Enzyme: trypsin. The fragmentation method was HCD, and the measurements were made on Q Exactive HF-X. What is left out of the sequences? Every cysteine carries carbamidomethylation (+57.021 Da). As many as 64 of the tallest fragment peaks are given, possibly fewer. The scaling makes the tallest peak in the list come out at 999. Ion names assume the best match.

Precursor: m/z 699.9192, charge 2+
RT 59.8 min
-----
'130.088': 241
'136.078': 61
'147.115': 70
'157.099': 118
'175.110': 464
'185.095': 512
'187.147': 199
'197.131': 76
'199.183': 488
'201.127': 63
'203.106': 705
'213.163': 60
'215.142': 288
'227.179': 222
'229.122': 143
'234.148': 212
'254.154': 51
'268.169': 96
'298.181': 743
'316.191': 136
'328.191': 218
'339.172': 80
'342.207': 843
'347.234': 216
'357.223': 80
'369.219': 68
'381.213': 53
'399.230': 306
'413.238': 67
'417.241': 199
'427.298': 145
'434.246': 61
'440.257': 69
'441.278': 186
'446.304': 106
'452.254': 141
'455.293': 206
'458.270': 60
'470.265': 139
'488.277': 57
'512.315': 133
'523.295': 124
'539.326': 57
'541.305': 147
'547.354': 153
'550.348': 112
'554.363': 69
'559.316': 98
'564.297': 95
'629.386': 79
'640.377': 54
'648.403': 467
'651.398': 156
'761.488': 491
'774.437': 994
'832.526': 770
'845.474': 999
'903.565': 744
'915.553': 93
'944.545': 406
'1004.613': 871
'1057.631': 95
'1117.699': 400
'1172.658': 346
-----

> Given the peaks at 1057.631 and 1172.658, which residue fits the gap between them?
The observed gap, 115.027, agrees with the residue mass of aspartate (D), 115.027.

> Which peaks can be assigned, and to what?
y5 564.297, y7 774.437, y8 845.474, y9 944.545, y10 1057.631, y11 1172.658, b2 227.179, b3 342.207, b4 455.293, b5 554.363, a2 199.183, a4 427.298, internal-VAP 268.169, internal-DLV 328.191, internal-DLVA 399.230, internal-IDLV 441.278

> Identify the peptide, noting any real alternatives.
LIDLVAPIGFGQR (confidence 0.99)

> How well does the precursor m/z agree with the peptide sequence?
theoretical_mz=699.9088; error=+14.8 ppm.

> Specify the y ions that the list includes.
y5, y7, y8, y9, y10 and y11.